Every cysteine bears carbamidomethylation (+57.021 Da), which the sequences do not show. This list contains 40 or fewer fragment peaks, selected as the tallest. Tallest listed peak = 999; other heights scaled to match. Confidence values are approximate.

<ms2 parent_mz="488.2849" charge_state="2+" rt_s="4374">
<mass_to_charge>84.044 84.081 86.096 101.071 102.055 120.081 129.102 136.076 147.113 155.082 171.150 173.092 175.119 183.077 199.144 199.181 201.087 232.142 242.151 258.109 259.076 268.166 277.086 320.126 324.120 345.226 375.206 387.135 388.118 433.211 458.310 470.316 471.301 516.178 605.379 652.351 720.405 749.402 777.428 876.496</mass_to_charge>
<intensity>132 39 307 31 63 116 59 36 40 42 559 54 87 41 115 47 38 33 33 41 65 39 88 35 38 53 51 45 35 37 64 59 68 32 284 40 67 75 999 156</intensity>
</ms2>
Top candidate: VVGDFLLGR
Match probability: 0.99
Modified residues: none
Theoretical neutral mass: 974.5549 Da
Precursor error: +0.3 ppm
Share of listed intensity explained: 69%
Cleavages seen: 8 of 8
From protein: SOUL heme-binding family protein (KIW84_076631, A0A9D4VYD1)
Precursor neutral mass: 974.555 Da
Order not shown by the fragments: none
Peak annotations: 86.096 [L/I immonium], 120.081 [F immonium], 171.150 [a2], 175.119 [y1], 199.144 [b2], 232.142 [y2], 320.126 [GDF internal], 345.226 [y3], 433.211 [GDFL internal], 458.310 [y4], 605.379 [y5], 720.405 [y6], 777.428 [y7], 876.496 [y8]

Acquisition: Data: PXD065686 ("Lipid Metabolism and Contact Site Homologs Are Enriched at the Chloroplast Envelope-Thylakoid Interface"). Organism of origin: Lathyrus oleraceus. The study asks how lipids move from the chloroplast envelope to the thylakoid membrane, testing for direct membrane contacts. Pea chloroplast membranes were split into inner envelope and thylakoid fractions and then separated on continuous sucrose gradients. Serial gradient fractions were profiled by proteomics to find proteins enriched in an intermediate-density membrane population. Conditions of this sample: material: chloroplast membrane fraction; extract: sucrose gradient membrane fraction, in-gel tryptic digest. The peptides result from digestion with trypsin. Note that the instrument was Orbitrap Eclipse.